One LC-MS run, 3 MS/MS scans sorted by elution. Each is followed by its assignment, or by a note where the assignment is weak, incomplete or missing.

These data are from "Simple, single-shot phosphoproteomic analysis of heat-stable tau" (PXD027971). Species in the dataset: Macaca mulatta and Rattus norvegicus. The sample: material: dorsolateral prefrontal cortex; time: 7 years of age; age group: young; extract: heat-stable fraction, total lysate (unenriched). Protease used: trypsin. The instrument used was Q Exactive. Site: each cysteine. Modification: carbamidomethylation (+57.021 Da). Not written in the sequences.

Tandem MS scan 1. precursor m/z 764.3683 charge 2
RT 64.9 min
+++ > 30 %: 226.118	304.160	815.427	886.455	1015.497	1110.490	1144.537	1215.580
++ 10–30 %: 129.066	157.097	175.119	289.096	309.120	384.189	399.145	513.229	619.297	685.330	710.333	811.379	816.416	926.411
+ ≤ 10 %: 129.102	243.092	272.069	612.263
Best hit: SPQAQ(deam)EAPVSIDER (confident)
Modified residues: deamidation on Q5 | Theoretical neutral mass: 1526.7213 Da | Error: +0.5 ppm | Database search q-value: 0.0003
Identified fragments: 175.119 y1, 304.160 y2, 619.297 y5, 815.427 y7, 886.455 y8, 1015.497 y9, 1144.537 y10, 1215.580 y11, 384.189 b4, 513.229 b5, 157.097 a2, 226.118 PQ internal

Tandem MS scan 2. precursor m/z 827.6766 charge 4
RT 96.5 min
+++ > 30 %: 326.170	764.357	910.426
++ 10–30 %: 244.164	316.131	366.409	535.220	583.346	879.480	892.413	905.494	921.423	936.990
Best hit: TPGPPSAQSSPIDAQPAM(ox)PLPQKDPAQPLEPK via the M+1 peak (unlikely) or TPGPPSAQSSPIDAQPAMPLP(ox)QKDPAQPLEPK via the M+1 peak (unlikely) or TPGPPSAQSSPIDAQP(ox)AMPLPQKDPAQPLEPK via the M+1 peak (unlikely) or TPGPPSAQSSPIDAQPAMP(ox)LPQKDPAQPLEPK via the M+1 peak (unlikely)
Positional isomers that this scan does not fully resolve.
Identified fragments for the first candidate: 244.164 y2, 583.346 y5, 879.480 y8, 936.990 y17²⁺, 910.426 b10, 892.413 b10-H2O, 316.131 PAM(ox) internal, 326.170 PID internal

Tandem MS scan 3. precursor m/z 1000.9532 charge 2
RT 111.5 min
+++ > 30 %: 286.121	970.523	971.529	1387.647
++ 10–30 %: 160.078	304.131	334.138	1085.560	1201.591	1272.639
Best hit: GGEEEPEATEEPLEAERK via the M+1 peak (possible)
Identified fragments: 971.529 y8, 1201.591 y10, 1272.639 y11